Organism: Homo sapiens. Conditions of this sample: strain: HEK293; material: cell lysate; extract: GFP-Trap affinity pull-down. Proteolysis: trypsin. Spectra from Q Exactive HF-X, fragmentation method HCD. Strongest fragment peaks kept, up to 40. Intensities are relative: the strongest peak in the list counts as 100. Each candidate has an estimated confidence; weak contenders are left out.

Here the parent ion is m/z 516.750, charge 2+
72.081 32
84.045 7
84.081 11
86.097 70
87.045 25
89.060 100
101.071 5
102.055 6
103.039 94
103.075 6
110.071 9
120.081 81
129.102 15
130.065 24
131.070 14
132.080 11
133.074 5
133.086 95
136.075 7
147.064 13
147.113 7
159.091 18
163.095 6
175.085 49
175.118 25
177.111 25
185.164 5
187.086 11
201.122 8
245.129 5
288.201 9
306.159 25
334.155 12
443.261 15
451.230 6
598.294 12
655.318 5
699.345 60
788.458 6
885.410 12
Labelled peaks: y1 +R at 175.118; y3 +FE at 451.230; y4 +F at 598.294; y5 +T at 699.345; y6 +W at 885.410; b2 +FW at 334.155; a2 at 306.159; immonium E-H2O at 84.045; immonium E at 102.055; immonium F at 120.081; immonium W at 159.091
Proposed peptide: FWTFFER (0.99)
Modified residues: none; Chemical formula: C53H65N11O11; Taxon: Homo sapiens; Residues the ladder does not order: F5-E6